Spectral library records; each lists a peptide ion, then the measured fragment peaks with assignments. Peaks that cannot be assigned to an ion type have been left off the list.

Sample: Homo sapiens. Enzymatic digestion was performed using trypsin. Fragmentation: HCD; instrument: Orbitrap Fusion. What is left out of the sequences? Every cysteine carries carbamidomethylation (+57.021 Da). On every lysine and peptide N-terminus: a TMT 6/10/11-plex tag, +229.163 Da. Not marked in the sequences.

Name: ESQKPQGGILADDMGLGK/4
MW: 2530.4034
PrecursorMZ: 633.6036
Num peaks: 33
143.118 13 int. GI-CO
171.113 3 int. GI
185.128 3 int. LA
187.071 2 int. AD
189.069 2 int. MG
226.117 2 int. PQ
230.169 25 whole tag
302.097 3 int. ADD
340.161 2 int. PQGG
359.211 5 b1
376.275 15 y1
415.178 3 int. LADD
433.296 100 y2
466.284 21 b4²⁺
546.382 13 y3
574.304 3 b3
578.837 10 b6²⁺
603.401 38 y4
607.346 7 b7²⁺
627.350 4 b8-NH3²⁺
629.353 2 precursor-NH3⁴⁺
635.859 46 b8²⁺
683.884 2 b9-NH3²⁺
692.402 43 b9²⁺
734.436 4 y5
748.945 20 b10²⁺
784.464 8 b11²⁺
841.978 12 b12²⁺
890.478 2 b13-H2O²⁺
890.978 4 b13-NH3²⁺
899.490 49 b13²⁺
931.555 7 b4
993.519 5 b15²⁺
Probability: 90%

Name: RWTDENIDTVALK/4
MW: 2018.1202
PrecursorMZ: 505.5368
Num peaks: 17
230.170 30 whole tag
245.184 4 y2²⁺
359.252 3 y1-NH3
376.275 92 y1
394.715 28 b4²⁺
459.237 16 b5²⁺
489.358 48 y2
507.750 7 b6-NH3²⁺
516.257 61 b6²⁺
560.395 57 y3
572.803 10 b7²⁺
621.312 5 b8-H2O²⁺
630.312 100 b8²⁺
671.833 30 b9-H2O²⁺
680.838 19 b9²⁺
1031.500 17 b6
1259.626 6 b8
Probability: 99%

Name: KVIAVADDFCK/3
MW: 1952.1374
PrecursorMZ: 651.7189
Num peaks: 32
120.081 18 imm. F
133.043 4 imm. C(cam)
171.112 5 int. AV
230.170 71 whole tag
294.217 24 b1²⁺
343.751 39 b2²⁺
376.275 33 y1
400.293 79 b3²⁺
435.812 100 b4²⁺
485.345 36 b5²⁺
520.864 13 b6²⁺
536.306 39 y2
578.377 23 b7²⁺
587.426 12 b1
635.891 38 b8²⁺
658.500 4 a2
683.374 29 y3
686.497 11 b2
798.402 20 y4
799.583 10 b3
842.617 5 a4
870.624 16 b4
913.429 23 y5
969.688 7 b5
984.461 29 y6
1040.721 4 b6
1083.520 12 y7
1154.574 15 y8
1267.665 5 y9
1268.663 6 y9+i
1270.770 10 b8
1366.716 4 y10
Probability: 99%